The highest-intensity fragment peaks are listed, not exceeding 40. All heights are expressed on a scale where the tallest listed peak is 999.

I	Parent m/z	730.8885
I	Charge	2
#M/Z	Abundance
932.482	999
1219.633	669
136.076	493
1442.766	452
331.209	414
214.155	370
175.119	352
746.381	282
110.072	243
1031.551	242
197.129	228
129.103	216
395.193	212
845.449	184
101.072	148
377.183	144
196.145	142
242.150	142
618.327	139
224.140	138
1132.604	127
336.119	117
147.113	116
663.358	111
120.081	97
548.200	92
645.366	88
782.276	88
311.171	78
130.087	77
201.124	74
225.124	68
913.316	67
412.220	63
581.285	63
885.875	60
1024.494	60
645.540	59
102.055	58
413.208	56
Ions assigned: 175.119 (y1), 331.209 (y3), 618.327 (y6), 746.381 (y7), 845.449 (y8), 932.482 (y9), 1031.551 (y10), 1132.604 (y11), 1219.633 (y12), 242.150 (b2), 224.140 (b2-H2O), 225.124 (b2-NH3), 311.171 (b3-H2O), 412.220 (b4-H2O), 413.208 (b4-NH3), 101.072 (a1), 214.155 (a2), 201.124 (internal-LS)
Interpretation: QLSTVSVQTADGVR
Conf.: almost certain
PTMs: none
Formula: C60H105N19O23
Share of listed intensity explained: 58%
Protein: Dynein heavy chain, putative (Tb11.02.0760, Q386I6)
Taxon: Trypanosoma brucei
Order not shown by the fragments: Q1-L2, T9-D11, G12-V13

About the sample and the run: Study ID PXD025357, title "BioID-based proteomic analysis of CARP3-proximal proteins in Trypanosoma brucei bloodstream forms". The sample was taken from Trypanosoma brucei. Sample conditions: material: cells; time: bloodstream form. The digest was prepared with trypsin. MS/MS acquired on Q Exactive. Multiply charged fragments may be listed at their singly charged m/z, since the data were charge-deconvoluted.